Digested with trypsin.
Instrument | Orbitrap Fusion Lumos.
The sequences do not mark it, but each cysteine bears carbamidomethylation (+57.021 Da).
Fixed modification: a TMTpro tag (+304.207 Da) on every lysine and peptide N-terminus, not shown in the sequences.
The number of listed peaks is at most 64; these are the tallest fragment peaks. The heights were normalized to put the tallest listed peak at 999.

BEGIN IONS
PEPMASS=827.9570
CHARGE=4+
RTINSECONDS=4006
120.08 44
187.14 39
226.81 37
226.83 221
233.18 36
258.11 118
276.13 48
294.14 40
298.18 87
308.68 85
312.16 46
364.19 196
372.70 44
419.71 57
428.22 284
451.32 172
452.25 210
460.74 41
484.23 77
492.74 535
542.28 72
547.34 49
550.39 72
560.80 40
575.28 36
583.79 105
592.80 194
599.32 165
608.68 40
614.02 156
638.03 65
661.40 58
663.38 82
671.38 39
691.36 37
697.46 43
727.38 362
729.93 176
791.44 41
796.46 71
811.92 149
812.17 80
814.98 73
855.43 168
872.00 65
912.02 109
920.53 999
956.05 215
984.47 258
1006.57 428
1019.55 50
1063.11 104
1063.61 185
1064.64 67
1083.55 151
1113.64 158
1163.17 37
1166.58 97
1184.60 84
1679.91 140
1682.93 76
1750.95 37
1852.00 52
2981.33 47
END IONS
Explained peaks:
mz,ion
451.32,y1+ +K
550.39,y2+ +V
697.46,y3+ +F
1064.64,y7+
661.40,y9++ +TR
729.93,y10++ +H
814.98,y12++ +GL
872.00,y13++ +N
920.53,y14++ +P
614.02,y14+++
956.05,y15++ +A
1006.57,y16++ +T
671.38,y16+++
1063.11,y17++ +I
1113.64,y18++ +T
1163.17,y19++ +V
452.25,b1+ +M(ox)
599.32,b2+ +F
727.38,b3+ +Q
855.43,b4+ +Q
984.47,b5+ +E
1083.55,b6+ +V
1184.60,b7+ +T
912.02,y14-NH3++
663.38,b3-CH4SO+
791.44,b4-CH4SO+
1019.55,b6-CH4SO+
1166.58,b7-H2O+
258.11,QE internal
276.13,FQ internal
120.08,Imm-F
1063.61,y17++ M+1
Putative IDs:
1. M(ox)FQQEVTITAPNGLHTRPAAQFVK [99%]
PTMs: oxidation on M1 | Formula: C136[13C]14H240N36[15N]4O41S | Precursor error: -0.2 ppm | Matched intensity: 62% | Bond coverage: 18 of 23 | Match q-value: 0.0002 | Observed mass: 3307.799 Da | Order taken from the database: G13-L14, T16-R17, P18-Q21